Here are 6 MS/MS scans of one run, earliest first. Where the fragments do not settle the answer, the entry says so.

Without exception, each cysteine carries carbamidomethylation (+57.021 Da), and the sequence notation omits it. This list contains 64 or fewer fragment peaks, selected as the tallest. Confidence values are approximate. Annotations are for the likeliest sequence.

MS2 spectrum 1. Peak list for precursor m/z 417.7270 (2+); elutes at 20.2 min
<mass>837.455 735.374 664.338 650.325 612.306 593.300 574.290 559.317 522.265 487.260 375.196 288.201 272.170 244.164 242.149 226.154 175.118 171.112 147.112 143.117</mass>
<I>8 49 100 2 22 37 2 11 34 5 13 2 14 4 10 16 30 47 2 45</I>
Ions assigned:
175.118 → y1
375.196 → y3
522.265 → y4
593.300 → y5
664.338 → y6
735.374 → y7
171.112 → b2
242.149 → b3
143.117 → a2
Leading candidate: VAAAFAER
Probability: 0.99
Mods: none
Calculated mass: 833.4396 Da
Stretches of unproven order: A6-E7

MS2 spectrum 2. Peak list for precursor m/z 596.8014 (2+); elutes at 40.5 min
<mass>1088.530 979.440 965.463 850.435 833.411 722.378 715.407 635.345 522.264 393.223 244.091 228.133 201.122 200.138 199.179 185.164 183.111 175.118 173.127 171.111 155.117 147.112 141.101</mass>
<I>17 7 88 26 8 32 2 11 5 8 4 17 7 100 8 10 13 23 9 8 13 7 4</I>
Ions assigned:
175.118 → y1
393.223 → y3
522.264 → y4
635.345 → y5
722.378 → y6
850.435 → y7
965.463 → y8
228.133 → b2
833.411 → y7-NH3
200.138 → a2
173.127 → int SI-CO
183.111 → int SI-H2O
201.122 → int SI
244.091 → int DQ
Leading candidate: NIDQSIEFAR
Probability: 0.99
Mods: none
Calculated mass: 1191.5884 Da
Stretches of unproven order: N1-I2, F8-A9

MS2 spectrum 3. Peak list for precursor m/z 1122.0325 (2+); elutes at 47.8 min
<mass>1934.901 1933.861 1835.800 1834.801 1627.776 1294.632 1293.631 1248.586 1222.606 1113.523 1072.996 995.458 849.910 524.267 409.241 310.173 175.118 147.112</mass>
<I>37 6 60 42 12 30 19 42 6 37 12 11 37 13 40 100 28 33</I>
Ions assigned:
147.112 → y1
310.173 → y2
409.241 → y3
524.267 → y4
995.458 → y9
1222.606 → y11
1293.631 → y12
1248.586 → b11
1834.801 → b17
1933.861 → b18
1294.632 → y12 iso1
1835.800 → b17 iso1
Leading candidate: VTTEDAWFAARPSGTEDVYK
Probability: 0.90
Mods: none
Calculated mass: 2242.0542 Da
Stretches of unproven order: V1-F8, A10-R11, P12-E16

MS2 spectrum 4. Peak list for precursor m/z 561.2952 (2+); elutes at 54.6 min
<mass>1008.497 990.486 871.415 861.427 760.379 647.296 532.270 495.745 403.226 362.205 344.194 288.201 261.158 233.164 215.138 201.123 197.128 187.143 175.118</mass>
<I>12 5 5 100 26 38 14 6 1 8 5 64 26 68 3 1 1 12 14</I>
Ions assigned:
362.205 → y3
261.158 → b2
647.296 → b5
760.379 → b6
861.427 → b7
344.194 → y3-H2O
233.164 → a2
187.143 → int LT-CO
197.128 → int LT-H2O
215.138 → int LT
Leading candidate: FIEEQLTNK
Probability: 0.60
Also possible: LTEFVELDR, probability 0.20

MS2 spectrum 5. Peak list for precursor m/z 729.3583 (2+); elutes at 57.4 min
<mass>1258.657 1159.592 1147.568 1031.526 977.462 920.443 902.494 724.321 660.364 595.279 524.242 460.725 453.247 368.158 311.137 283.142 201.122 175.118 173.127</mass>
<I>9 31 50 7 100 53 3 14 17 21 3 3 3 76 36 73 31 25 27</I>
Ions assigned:
175.118 → y1
524.242 → y4
595.279 → y5
724.321 → y6
920.443 → y8
460.725 → y8^2
977.462 → y9
1147.568 → y11
311.137 → b2
368.158 → b3
283.142 → a2
Leading candidate: FYGLGPVEAYADR
Probability: 0.99
Mods: none
Calculated mass: 1456.6987 Da
Stretches of unproven order: F1-Y2, P6-V7, Y10-D12

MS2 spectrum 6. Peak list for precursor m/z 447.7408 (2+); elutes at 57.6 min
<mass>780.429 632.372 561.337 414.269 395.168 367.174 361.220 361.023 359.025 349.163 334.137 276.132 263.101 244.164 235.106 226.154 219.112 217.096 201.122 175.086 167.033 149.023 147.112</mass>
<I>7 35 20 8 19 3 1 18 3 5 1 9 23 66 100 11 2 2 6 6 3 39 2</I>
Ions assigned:
147.112 → y1
244.164 → y2
414.269 → y4
561.337 → y5
632.372 → y6
263.101 → b2
334.137 → b3
226.154 → y2-H2O
235.106 → a2
219.112 → int FA
276.132 → int AFG
Leading candidate: DFAFGLPK
Probability: 0.99
Mods: none
Calculated mass: 893.4647 Da
Stretches of unproven order: D1-F2, G5-L6

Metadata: Digested with trypsin. The peptides were measured on Q Exactive.